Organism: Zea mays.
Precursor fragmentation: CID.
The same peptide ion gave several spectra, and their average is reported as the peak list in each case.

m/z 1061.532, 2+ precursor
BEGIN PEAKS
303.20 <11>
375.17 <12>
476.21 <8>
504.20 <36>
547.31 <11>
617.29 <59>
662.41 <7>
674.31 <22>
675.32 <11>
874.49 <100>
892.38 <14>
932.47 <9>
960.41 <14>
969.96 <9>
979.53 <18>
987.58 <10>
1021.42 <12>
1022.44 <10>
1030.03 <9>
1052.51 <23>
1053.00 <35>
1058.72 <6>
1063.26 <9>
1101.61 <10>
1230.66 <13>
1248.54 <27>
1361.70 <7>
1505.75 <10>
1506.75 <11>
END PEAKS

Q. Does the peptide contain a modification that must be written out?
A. Yes, the following: oxidation on M1.

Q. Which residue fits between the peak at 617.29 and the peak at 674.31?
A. A residue mass of 57.02, that of glycine (G), matches the observed gap of 57.02.

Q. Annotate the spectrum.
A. 303.20 y3; 375.17 b3; 476.21 a4; 504.20 b4; 617.29 b5; 662.41 y6; 674.31 b6; 675.32 b6 13C; 874.49 y8; 892.38 b8; 987.58 y9; 1021.42 b9; 1022.44 b9 13C; 1052.51 precursor-H2O++; 1053.00 precursor-NH3++; 1101.61 y10; 1230.66 y11; 1248.54 b11; 1361.70 y12; 1505.75 y14; 1506.75 y14 13C

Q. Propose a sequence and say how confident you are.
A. M[Oxidation]LNEIGSMENIPDFIVGVK, probability 99%